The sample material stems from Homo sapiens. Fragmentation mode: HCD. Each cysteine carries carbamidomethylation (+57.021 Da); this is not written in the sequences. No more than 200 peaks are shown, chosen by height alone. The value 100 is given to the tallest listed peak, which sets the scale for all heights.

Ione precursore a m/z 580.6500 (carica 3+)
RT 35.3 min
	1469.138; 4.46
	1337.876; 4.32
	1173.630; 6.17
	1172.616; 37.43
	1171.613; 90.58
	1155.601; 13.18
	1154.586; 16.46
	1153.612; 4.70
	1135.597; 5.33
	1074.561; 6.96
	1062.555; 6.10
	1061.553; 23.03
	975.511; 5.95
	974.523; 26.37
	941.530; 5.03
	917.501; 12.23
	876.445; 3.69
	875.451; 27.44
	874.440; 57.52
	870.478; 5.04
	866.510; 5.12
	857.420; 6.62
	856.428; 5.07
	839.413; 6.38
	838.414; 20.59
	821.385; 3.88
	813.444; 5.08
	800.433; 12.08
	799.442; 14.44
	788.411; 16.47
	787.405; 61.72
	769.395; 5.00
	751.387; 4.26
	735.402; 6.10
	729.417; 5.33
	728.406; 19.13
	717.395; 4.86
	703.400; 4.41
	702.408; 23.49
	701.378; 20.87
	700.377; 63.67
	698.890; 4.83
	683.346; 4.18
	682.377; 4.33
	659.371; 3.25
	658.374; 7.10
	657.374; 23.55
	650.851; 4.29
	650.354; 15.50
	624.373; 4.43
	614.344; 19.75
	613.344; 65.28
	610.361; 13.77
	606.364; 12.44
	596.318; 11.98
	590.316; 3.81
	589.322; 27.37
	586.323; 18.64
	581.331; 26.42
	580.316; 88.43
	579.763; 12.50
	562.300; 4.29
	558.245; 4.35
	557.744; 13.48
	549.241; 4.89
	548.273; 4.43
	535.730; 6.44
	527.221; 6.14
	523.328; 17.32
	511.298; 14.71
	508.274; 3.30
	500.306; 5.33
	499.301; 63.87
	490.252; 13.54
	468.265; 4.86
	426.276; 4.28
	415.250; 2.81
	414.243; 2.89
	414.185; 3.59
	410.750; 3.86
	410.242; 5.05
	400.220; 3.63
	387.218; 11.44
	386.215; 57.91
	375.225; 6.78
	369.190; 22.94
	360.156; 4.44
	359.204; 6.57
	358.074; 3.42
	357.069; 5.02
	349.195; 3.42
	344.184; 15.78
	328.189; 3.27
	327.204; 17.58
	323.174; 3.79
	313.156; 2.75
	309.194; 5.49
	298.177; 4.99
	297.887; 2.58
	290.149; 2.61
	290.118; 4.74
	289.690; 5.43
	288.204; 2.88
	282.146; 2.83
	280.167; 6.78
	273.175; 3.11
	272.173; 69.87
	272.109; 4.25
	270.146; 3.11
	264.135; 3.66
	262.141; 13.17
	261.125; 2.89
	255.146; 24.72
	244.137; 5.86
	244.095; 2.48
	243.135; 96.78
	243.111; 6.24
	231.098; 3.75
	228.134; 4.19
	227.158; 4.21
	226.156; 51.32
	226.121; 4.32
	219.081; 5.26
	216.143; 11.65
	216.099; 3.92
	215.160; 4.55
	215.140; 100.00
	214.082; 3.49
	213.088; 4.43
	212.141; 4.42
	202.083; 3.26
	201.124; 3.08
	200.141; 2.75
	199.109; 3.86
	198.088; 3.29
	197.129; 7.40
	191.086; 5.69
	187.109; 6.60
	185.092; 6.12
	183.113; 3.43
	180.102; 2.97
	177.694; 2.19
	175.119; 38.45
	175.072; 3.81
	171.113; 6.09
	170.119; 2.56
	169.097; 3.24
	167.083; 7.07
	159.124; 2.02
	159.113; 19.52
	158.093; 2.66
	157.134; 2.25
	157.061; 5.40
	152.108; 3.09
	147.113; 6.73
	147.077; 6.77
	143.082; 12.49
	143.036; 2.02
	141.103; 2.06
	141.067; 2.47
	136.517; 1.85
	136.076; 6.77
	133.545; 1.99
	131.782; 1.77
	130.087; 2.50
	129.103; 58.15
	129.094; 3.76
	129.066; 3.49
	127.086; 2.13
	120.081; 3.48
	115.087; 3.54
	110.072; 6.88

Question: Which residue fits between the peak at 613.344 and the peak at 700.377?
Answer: The residue mass of serine (S) is 87.032, which matches the gap of 87.033.

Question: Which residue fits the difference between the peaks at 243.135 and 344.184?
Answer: Taking the difference yields 101.049, in agreement with threonine (T), residue mass 101.048.

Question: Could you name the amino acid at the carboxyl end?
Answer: Arginine (R)

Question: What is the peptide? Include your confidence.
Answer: LETPKPSISSSNLNPR, probability 0.99

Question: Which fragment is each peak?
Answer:
147.077 internal SS-CO
157.061 internal SS-H2O
158.093 y1-NH3
167.083 internal PS-H2O
171.113 internal TP-CO
175.072 internal SS
175.119 y1
183.113 internal SI-H2O
185.092 internal PS
199.109 internal TP
200.141 internal NL-CO
201.124 internal SI
202.083 internal SN
213.088 internal ET-H2O
215.140 a2
216.143 a2 M+1
226.156 internal PK
227.158 internal PK M+1
228.134 internal NL
231.098 internal ET
243.135 b2
244.137 b2 M+1
255.146 y2-NH3
272.173 y2
273.175 y2 M+1
280.167 internal PSI-H2O
298.177 internal PSI
309.194 internal TPK-H2O
327.204 internal TPK
344.184 b3
369.190 y3-NH3
386.215 y3
387.218 y3 M+1
410.242 internal PKPS
426.276 internal KPSI
468.265 b9-H2O²⁺
499.301 y4
500.306 y4 M+1
523.328 internal PKPSI
596.318 y5-NH3
610.361 internal PKPSIS
613.344 y5
614.344 y5 M+1
650.354 y12²⁺
650.851 y12²⁺ M+1
683.346 y6-NH3
698.890 y13²⁺
700.377 y6
701.378 y6 M+1
735.402 b7-H2O
769.395 y7-H2O
787.405 y7
788.411 y7 M+1
856.428 y8-H2O
857.420 y8-NH3
866.510 b8
874.440 y8
875.451 y8 M+1
1074.561 y10
1153.612 y11-H2O
1154.586 y11-NH3
1171.613 y11
1172.616 y11 M+1

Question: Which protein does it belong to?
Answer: Pregnancy-specific beta-1-glycoprotein 11 (PSG11, Q9UQ72), residues 144 to 159 (other genes whose proteins hold it: 3).

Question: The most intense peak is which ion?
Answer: At m/z 215.140: a2, corresponding to the first 2 residues (LE), charge 1+, minus CO.

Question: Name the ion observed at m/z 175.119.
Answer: What appears at m/z 175.119 is y1, namely the last residue (R), charge 1+.